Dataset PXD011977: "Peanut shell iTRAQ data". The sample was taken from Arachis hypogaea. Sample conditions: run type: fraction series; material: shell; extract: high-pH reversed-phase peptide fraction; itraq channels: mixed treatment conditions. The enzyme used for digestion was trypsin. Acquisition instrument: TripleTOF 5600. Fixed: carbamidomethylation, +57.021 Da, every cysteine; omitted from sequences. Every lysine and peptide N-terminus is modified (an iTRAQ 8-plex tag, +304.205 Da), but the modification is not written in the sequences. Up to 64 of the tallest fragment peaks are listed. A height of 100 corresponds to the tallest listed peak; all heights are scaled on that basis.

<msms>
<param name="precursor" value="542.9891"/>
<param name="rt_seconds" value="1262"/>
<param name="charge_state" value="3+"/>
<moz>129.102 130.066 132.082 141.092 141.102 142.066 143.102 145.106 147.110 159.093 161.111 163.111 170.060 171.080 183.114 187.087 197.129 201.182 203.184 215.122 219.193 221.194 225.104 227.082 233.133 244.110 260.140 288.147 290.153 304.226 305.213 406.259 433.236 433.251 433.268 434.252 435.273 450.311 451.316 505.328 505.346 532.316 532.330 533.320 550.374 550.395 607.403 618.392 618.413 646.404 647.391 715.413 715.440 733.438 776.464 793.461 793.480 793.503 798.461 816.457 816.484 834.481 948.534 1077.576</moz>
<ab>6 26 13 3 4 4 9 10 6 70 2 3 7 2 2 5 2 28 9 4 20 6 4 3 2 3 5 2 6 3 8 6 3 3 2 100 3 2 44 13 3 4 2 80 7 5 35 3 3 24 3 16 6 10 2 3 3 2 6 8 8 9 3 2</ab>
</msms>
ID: EVISTWGVK (0.99)
Calculated mass: 1625.9602 Da; Precursor error: -9.1 ppm; Backbone bonds with an ion: 8 of 8; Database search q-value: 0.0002; Source protein: Pyruvate kinase (Ahy_A02g005572, A0A445E7K7); Observed mass: 1625.945 Da
Marked peaks:
451.316: y1
607.403: y3
793.480: y4
434.252: b1
533.320: b2
646.404: b3
733.438: b4
834.481: b5
1077.576: b7
776.464: y4-17
406.259: a1
505.328: a2
618.413: a3
159.093: imm. W
305.213: tag ion